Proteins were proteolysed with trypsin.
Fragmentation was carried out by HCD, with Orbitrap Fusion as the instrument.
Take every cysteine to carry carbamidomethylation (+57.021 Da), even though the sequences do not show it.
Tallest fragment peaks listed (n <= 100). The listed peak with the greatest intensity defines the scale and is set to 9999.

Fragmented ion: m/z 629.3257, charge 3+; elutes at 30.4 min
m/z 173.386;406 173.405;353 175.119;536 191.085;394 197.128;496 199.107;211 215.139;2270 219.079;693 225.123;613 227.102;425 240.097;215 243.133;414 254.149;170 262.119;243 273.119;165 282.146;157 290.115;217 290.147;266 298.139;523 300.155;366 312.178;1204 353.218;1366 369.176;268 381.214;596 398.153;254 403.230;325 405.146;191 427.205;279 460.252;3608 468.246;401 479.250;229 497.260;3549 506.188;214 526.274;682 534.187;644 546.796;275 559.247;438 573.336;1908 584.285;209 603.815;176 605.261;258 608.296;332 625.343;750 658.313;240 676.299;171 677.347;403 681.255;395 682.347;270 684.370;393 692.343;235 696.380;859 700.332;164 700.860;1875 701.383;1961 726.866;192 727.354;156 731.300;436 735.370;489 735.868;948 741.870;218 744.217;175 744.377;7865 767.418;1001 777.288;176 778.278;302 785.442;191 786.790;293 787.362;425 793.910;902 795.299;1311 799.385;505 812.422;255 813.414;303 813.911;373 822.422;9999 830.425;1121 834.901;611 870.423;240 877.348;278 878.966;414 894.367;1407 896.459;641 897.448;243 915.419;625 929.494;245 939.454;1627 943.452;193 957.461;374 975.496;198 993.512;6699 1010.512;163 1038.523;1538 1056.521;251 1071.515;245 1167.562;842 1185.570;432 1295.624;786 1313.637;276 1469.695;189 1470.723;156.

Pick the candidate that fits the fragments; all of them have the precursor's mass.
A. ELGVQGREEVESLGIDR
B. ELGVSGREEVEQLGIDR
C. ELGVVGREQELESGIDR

B
Matched b and y ions: 12 for A, 19 for B and 10 for C.

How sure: 99%
Annotated peaks: 822.422: y15^2 | 744.377: y13^2 | 460.252: y4 | 215.139: a2 | 701.383: y6 | 573.336: y5 | 700.860: y12^2 | 939.454: b9-H2O | 1038.523: b10-H2O | 830.425: y7 | 735.868: y13-NH3^2 | 793.910: y14^2 | 1167.562: b11-H2O | 1295.624: b12-H2O | 225.123: b2-H2O | 381.214: b4-H2O | 175.119: y1 | 735.370: y13-H2O^2 | 1185.570: b11 | 243.133: b2 | 878.966: y16^2 | 468.246: b5-H2O | 684.370: y6-NH3 | 957.461: b9 | 813.911: y15-NH3^2 | 300.155: b3 | 403.230: y3 | 813.414: y7-NH3 | 1313.637: b12 | 682.347: b7-NH3 | 290.147: y2 | 812.422: y7-H2O | 1056.521: b10 | 929.494: y8 | 692.343: y12-NH3^2 | 584.285: b11-H2O^2 | 273.119: y2-NH3 | 282.146: b3-H2O | 1470.723: y13-NH3
Likely co-fragmented peptide: M[+15.9949]AADEFNVPEAAVVDHR [z=3] - 219.079: b2 | 290.115: b3 | 312.178: y2 | 405.146: b4 | 427.205: y3 | 526.274: y4 | 534.187: b5 | 625.343: y5 | 681.255: b6 | 696.380: y6 | 767.418: y7 | 795.299: b7 | 894.367: b8 | 896.459: y8 | 993.512: y9